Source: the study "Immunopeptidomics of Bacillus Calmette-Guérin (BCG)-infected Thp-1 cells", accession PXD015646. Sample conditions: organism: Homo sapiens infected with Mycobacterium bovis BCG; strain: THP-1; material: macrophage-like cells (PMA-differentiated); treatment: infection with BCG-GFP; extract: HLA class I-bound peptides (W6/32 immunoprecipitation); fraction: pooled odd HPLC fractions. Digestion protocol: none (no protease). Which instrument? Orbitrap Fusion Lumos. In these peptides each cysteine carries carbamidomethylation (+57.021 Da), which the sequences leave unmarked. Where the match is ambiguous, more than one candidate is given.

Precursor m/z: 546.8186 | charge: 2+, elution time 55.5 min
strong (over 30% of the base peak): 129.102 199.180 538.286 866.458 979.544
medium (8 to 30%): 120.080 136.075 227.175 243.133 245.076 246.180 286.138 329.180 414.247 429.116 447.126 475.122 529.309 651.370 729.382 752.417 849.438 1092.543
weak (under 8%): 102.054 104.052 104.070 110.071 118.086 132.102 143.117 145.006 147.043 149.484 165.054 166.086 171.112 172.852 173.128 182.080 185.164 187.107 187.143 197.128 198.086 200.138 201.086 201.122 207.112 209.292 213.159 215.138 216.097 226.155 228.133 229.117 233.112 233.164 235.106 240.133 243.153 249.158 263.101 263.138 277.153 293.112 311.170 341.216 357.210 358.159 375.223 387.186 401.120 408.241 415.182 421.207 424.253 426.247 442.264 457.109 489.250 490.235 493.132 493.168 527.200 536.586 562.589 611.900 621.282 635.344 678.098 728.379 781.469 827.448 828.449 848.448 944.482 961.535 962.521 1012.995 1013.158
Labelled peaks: 102.054 [Imm-E]; 118.086 [y1]; 136.075 [Imm-Y]; 187.143 [int(TI-CO)]; 197.128 [int(TI-H2O)]; 198.086 [int(NT-H2O)]; 199.180 [a2]; 200.138 [int(LN-CO)]; 215.138 [int(TI)]; 216.097 [int(NT)]; 227.175 [b2]; 228.133 [int(LN)]; 246.180 [y2]; 249.158 [int(IY-CO)]; 277.153 [int(IY)]; 293.112 [int(YE)]; 311.170 [int(LNT-H2O)]; 329.180 [int(LNT)]; 341.216 [b3]; 357.210 [y3-H2O]; 375.223 [y3]; 421.207 [int(YEK)]; 424.253 [b4-H2O]; 442.264 [b4]; 538.286 [y4]; 651.370 [y5]; 752.417 [y6]; 848.448 [y7-H2O]; 849.438 [y7-NH3]; 866.458 [y7]; 961.535 [y8-H2O]; 962.521 [y8-NH3]; 979.544 [y8]
Suggested sequence: ILNTIYEKV
Posterior probability: 99%
Lower-ranked matches: none found
Modified residues: none | Molecular formula: C51H85N11O15 | Monoisotopic mass: 1091.6227 Da | Mass error: -0.0 ppm | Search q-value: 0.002 | From protein: Anoctamin-6 (ANO6, Q4KMQ2) | Position in protein: 522-530 | Order not fixed by the main ion series: none